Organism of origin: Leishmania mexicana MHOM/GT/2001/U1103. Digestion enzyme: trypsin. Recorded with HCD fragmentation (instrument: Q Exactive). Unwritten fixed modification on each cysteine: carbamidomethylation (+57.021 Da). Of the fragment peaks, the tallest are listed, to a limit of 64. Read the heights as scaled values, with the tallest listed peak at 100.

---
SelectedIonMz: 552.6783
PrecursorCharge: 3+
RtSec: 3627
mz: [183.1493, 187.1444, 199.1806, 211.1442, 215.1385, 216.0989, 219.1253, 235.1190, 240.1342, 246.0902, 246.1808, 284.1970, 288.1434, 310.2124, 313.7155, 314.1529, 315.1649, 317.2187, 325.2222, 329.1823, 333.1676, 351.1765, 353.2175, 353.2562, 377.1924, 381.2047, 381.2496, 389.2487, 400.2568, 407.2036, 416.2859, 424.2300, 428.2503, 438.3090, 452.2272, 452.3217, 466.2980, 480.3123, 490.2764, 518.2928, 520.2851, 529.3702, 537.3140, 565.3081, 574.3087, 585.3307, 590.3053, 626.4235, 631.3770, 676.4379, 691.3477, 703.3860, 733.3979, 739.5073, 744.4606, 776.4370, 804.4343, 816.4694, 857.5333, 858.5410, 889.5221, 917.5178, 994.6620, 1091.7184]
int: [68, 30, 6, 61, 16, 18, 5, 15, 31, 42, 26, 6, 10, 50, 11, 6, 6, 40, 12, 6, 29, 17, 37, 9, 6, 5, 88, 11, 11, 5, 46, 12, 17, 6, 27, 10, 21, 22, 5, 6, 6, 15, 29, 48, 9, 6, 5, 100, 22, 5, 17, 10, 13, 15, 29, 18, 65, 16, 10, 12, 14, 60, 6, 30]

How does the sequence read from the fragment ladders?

The precursor sits at m/z 552.6783 with charge 3+, so the neutral mass is 1655.013 Da.

Reading the y ions from the C-terminus, with water plus a proton (19.018) as the start:
y2 246.1808: +227.1630 = a gap that fits K + V (order open)
y3 317.2187: +71.0379 = A
y4 416.2859: +99.0672 = V
y5 529.3702: +113.0843 = L/I
y6 626.4235: +97.0533 = P
y7 739.5073: +113.0838 = L/I
y 994.6620: +255.1547 = a gap that fits R + V (order open)
y 1091.7184: +97.0564 = P
From the last y ion to the whole peptide (MH+): 564.30 = an unresolved gap

Beginning at a proton (1.007), read the b ions from the N-terminus:
b2 215.1385: +214.1312 = a gap that fits L/I + T (order open)
b3 329.1823: +114.0438 = N
b4 428.2503: +99.0680 = V
b5 565.3081: +137.0578 = H
b7 733.3979: +168.0898 = a gap that fits A + P (order open)
b8 804.4343: +71.0364 = A
b9 917.5178: +113.0835 = L/I

Across the two ladders, b 733.3979 to the complement of y 994.6620: 71.03 = A

That gives <214.1312>NVHPAALLPLVA<227.1630>; these steps do not settle the rest. Each L may be isoleucine.

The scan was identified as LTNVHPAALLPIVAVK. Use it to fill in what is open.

214.1312: LT, 214.132 by calculation
227.1630: VK, 227.163 by calculation
The whole peptide comes to 1655.013 Da, against 1655.013 measured.

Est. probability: 0.99
Ions assigned: 626.4235 (y6) | 381.2496 (PIVA internal) | 804.4343 (b8) | 917.5178 (b9) | 310.2124 (PIV internal) | 565.3081 (b5) | 416.2859 (y4) | 317.2187 (y3) | 353.2175 (PAAL internal) | 240.1342 (PAA internal) | 187.1444 (a2) | 1091.7184 (y11) | 537.3140 (a5) | 452.2272 (TNVH internal) | 246.1808 (y2) | 466.2980 (PAALL internal) | 776.4370 (a8) | 428.2503 (b4) | 351.1765 (NVH internal) | 215.1385 (b2) | 739.5073 (y7) | 529.3702 (y5) | 889.5221 (a9) | 733.3979 (b7) | 313.7155 (y6^2) | 400.2568 (a4) | 377.1924 (HPAA internal) | 994.6620 (y10) | 315.1649 (TNV internal) | 329.1823 (b3) | 284.1970 (IVA internal)